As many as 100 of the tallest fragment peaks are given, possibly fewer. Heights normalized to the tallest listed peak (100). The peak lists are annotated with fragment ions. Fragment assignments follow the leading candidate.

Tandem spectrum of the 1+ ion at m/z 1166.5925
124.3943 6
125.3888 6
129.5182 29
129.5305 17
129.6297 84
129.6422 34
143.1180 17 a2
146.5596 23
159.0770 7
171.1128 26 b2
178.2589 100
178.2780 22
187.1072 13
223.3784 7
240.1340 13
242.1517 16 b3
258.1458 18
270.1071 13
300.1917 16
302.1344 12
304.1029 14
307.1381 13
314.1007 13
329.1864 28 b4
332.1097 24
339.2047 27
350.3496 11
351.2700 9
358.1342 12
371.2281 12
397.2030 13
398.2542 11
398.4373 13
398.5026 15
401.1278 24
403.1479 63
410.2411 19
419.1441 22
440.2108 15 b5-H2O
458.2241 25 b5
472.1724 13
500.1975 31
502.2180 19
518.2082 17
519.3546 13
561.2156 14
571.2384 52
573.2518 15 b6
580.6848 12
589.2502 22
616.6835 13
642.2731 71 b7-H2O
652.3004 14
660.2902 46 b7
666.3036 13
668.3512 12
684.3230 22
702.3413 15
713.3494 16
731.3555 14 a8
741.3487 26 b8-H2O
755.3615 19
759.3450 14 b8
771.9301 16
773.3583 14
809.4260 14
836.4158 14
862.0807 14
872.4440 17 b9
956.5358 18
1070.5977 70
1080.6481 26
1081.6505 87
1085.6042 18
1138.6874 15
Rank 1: AVASEDSVLLY (confidence 0.99)
Precursor mass error: -1.2 ppm
Share of listed intensity explained: 20%
Bonds covered: 8 of 10
From protein: Chromatin assembly factor 1 subunit B (CHAF1B, Q13112)

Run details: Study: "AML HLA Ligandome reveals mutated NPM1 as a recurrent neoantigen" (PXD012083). This one is from Homo sapiens. The sample: clinical group: acute myeloid leukemia; extract: HLA-bound peptides (immunoprecipitation). Prep note: protease digestion skipped. MS/MS fragmentation: HCD.